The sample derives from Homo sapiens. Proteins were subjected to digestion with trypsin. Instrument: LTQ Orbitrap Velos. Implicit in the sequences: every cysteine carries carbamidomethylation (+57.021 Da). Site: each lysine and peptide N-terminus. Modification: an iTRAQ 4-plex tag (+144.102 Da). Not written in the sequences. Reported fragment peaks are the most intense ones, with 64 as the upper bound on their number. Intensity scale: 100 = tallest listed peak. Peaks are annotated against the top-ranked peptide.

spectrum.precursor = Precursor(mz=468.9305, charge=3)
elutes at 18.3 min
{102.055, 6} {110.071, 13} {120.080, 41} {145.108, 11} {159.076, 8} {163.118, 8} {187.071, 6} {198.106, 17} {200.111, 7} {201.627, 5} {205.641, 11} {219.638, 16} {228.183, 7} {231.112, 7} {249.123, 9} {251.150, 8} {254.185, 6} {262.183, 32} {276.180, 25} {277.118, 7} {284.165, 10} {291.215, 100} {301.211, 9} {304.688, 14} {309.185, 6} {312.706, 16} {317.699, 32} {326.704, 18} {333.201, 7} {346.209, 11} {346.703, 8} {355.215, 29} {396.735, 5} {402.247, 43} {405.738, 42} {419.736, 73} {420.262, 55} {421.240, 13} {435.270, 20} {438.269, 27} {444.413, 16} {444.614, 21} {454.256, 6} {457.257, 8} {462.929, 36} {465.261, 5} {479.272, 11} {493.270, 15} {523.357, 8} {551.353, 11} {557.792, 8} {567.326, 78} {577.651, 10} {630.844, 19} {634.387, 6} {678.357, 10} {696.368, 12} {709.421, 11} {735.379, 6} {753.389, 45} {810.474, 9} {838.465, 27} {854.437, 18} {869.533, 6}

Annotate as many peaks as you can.
291.215,y1 +K
567.326,y3 +FE
284.165,y3++
696.368,y4 +E
753.389,y5 +G
854.437,y6 +T
301.211,b1 +R
438.269,b2 +H
219.638,b2++
551.353,b3 +L
276.180,b3++
326.704,b4++ +T
709.421,b5 +G
355.215,b5++
838.465,b6 +E
419.736,b6++
493.270,b7++ +F
557.792,b8++ +E
402.247,y2-H2O
201.627,y2-H2O++
678.357,y4-H2O
735.379,y5-H2O
421.240,b2-NH3
634.387,b4-H2O
317.699,b4-H2O++
346.209,b5-H2O++
346.703,b5-NH3++
523.357,a3
810.474,a6
462.929,precursor-H2O+++
159.076,TG internal
187.071,GE internal
249.123,EF-CO internal
251.150,HL internal
277.118,EF internal
102.055,immonium E
110.071,immonium H
120.080,immonium F
145.108,tag ion

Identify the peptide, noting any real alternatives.
RHLTGEFEK [almost certain, 99%]

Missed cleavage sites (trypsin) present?
It contains 1, located after R1.

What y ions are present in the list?
y1, y3, y4, y5 and y6.

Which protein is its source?
GTP-binding nuclear protein Ran (RAN, P62826), residues 29 to 37.

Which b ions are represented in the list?
b1, b2, b3, b4, b5, b6, b7 and b8.